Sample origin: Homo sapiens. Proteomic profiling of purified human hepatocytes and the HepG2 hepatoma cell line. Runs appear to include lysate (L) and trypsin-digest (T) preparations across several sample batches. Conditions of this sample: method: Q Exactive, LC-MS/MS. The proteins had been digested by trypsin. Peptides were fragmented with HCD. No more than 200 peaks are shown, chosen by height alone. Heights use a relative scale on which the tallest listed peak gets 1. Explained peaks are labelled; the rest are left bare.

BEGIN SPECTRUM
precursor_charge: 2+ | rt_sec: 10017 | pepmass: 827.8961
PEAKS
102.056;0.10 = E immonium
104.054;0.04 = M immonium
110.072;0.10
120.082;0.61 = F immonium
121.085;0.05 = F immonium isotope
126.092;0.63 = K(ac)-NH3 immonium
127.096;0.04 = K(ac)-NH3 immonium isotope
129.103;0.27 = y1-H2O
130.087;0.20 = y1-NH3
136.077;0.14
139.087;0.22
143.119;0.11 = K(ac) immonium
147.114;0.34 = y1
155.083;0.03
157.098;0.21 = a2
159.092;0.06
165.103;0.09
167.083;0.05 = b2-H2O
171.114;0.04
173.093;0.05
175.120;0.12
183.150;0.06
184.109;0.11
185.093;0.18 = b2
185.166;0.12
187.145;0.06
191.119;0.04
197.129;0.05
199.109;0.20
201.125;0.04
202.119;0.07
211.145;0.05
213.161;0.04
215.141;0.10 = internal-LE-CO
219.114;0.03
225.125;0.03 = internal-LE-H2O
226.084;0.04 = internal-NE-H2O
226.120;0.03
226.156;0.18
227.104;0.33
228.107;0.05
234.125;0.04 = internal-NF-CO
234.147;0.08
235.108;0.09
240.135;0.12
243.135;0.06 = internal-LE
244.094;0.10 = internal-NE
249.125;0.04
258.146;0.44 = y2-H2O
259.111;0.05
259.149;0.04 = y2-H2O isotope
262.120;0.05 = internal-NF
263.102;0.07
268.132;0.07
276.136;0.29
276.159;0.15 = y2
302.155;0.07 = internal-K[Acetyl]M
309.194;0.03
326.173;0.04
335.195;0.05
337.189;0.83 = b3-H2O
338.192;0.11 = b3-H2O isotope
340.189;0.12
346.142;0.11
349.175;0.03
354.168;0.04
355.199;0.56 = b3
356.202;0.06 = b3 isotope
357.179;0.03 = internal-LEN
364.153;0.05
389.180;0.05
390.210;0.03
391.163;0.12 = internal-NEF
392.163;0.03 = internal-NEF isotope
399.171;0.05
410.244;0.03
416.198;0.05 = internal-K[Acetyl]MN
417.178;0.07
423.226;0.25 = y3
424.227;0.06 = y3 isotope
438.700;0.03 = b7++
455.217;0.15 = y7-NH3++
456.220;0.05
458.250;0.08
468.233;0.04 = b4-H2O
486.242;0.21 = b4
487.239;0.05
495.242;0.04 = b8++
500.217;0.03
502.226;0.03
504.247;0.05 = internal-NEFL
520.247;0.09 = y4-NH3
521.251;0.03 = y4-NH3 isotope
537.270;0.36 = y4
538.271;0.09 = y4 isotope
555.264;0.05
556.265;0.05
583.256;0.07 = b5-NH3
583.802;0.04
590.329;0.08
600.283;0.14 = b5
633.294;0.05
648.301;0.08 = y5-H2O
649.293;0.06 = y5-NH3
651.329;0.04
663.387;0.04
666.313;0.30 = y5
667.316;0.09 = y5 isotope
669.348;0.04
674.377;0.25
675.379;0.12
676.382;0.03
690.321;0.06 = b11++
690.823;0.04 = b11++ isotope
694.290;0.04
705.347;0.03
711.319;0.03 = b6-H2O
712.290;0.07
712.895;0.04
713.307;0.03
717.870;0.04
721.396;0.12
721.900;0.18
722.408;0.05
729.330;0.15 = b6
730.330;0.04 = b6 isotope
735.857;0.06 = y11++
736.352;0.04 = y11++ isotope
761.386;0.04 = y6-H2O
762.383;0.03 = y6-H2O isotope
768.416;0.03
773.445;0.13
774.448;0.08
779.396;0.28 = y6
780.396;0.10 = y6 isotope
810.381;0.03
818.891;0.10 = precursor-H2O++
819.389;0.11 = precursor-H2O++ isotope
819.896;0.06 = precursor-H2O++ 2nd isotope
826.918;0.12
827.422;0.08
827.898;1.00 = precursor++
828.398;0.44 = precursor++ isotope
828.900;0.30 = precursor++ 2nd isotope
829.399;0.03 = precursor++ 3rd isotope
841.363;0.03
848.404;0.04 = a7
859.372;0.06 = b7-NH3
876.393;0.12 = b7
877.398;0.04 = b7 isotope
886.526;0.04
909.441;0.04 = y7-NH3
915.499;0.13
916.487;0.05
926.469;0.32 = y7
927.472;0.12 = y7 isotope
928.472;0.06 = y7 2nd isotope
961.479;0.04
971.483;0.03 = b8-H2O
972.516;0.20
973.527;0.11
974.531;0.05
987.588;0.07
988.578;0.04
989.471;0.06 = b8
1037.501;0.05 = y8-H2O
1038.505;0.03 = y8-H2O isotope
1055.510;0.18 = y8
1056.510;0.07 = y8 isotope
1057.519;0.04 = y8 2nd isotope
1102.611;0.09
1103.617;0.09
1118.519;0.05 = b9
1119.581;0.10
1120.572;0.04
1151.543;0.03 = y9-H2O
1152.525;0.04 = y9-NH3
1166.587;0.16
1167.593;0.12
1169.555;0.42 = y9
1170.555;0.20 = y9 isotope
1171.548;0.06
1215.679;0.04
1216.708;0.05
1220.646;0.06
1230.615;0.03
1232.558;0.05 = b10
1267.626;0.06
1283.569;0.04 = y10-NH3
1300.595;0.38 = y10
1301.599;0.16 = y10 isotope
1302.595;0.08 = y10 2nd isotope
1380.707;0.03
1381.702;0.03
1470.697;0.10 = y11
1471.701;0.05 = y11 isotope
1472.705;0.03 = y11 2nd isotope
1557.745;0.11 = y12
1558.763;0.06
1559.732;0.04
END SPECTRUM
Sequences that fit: {"PSK[Acetyl]MNEFLENFEK": "70%", "[Acetyl]-PSKMNEFLENFEK": "30%"}
Protein: Protein NipSnap homolog 3A (NIPSNAP3A, Q9UFN0)
Species: Homo sapiens
Precursor neutral mass: 1653.778 Da